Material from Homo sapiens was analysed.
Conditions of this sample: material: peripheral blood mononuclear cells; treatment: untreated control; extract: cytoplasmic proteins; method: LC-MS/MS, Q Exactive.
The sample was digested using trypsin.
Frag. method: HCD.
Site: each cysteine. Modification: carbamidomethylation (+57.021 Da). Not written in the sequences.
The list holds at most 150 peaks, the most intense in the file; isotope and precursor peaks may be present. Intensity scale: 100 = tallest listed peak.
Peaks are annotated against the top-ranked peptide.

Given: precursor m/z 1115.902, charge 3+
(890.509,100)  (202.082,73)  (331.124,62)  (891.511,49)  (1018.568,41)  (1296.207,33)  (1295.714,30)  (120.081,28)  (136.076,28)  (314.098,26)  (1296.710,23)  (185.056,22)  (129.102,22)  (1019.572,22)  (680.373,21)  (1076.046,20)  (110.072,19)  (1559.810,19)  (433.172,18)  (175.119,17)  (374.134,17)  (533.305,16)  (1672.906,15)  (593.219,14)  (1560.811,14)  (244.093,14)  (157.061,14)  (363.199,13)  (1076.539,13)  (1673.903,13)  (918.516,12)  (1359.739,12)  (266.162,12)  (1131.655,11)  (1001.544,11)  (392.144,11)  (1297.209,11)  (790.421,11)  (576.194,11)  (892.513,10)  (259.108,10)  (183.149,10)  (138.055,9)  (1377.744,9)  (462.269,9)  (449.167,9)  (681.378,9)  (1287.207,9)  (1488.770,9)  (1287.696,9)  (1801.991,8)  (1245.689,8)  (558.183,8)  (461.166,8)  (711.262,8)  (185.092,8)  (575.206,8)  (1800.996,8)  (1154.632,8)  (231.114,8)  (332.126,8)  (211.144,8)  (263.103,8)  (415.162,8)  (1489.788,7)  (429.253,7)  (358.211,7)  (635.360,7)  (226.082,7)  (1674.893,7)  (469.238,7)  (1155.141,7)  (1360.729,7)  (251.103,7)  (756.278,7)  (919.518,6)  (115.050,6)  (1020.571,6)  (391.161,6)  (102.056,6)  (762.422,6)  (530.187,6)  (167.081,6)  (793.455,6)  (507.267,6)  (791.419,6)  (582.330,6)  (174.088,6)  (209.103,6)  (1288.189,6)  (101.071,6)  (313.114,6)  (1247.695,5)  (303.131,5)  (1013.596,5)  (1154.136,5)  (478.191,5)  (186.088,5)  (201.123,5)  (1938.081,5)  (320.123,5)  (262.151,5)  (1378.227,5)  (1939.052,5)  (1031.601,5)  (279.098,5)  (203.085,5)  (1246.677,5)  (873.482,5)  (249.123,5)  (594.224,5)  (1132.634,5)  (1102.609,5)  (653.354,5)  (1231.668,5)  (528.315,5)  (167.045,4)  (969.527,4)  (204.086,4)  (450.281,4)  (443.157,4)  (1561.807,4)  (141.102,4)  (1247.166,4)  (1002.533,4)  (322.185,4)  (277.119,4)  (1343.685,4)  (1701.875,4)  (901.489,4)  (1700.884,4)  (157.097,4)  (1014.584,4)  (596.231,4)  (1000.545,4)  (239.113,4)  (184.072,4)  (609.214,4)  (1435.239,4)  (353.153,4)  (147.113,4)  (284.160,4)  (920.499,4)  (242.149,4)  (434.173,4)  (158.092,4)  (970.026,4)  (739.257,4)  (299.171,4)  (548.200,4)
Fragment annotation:
ion	m/z
y1 +R	175.119
y2 +S	262.151
y3 +T	363.199
y4 +V	462.269
y5 +A	533.305
y6 +F	680.373
y7 +I	793.455
y8 +P	890.509
y9 +Q	1018.568
y10 +I	1131.655
y11 +N	1245.689
y12 +N	1359.739
y13 +E	1488.770
y14 +A	1559.810
y15 +L	1672.906
y16 +K	1800.996
y17 2+ +H	969.527
y21 2+	1154.136
y24 2+ +PSV	1295.714
b2 +SN	202.082
b3 +E	331.124
b4 +F	478.191
b5 +D	593.219
b6 +Y	756.278
y1-NH3	158.092
y8-NH3	873.482
y9-H2O	1000.545
y9-NH3	1001.544
y24-NH3 2+	1287.207
b2-H2O	184.072
b2-NH3	185.056
b3-H2O	313.114
b3-NH3	314.098
b4-NH3	461.166
b5-H2O	575.206
b5-NH3	576.194
b6-NH3	739.257
a2	174.088
a3	303.131
int. VG-CO	129.102
int. VG	157.097
int. PS-H2O	167.081
int. PI-CO	183.149
int. PS	185.092
int. GQ	186.088
int. VT	201.123
int. AH	209.103
int. PI	211.144
int. NE-H2O	226.082
int. QL	242.149
int. NE	244.093
int. EF-CO	249.123
int. DY-CO	251.103
int. EF-H2O	259.108
int. FD	263.103
int. HK	266.162
int. EF	277.119
int. DY	279.098
int. PSV	284.160
int. GQL	299.171
int. LAH	322.185
int. PIF	358.211
int. EFD-H2O	374.134
int. NEF	391.161
int. EFD	392.144
int. PIFA	429.253
int. LAHK	450.281
int. PSVGQ	469.238
int. PIFAV	528.315
Q immonium	101.071
E immonium	102.056
H immonium	110.072
F immonium	120.081
Y immonium	136.076
b2 M+1	203.085
b3 M+1	332.126
b5 M+1	594.224
y6 M+1	681.378
y8 M+1	891.511
y8 M+2	892.513
y17 2+ M+1	970.026
y9 M+1	1019.572
y9 M+2	1020.571
y21 2+ M+1	1154.632
y21 2+ M+2	1155.141
y24 2+ M+1	1296.207
y24 2+ M+2	1296.710
y24 2+ M+3	1297.209
y14 M+1	1560.811
y14 M+2	1561.807
y15 M+1	1673.903
y15 M+2	1674.893
y16 M+1	1801.991
Putative peptide: SNEFDYPSVGQLAHKLAENNIQPIFAVTSR (0.99)
Mods: none
Elemental formula: C149H229N41O47
Theoretical neutral mass: 3344.6790 Da
Backbone bonds with an ion: 23 of 29
From protein: Integrin beta-2 (ITGB2, P05107)
Taxon: Homo sapiens
Observed mass: 3344.684 Da
Stretches of unproven order: S1-N2, P7-V9, G10-A13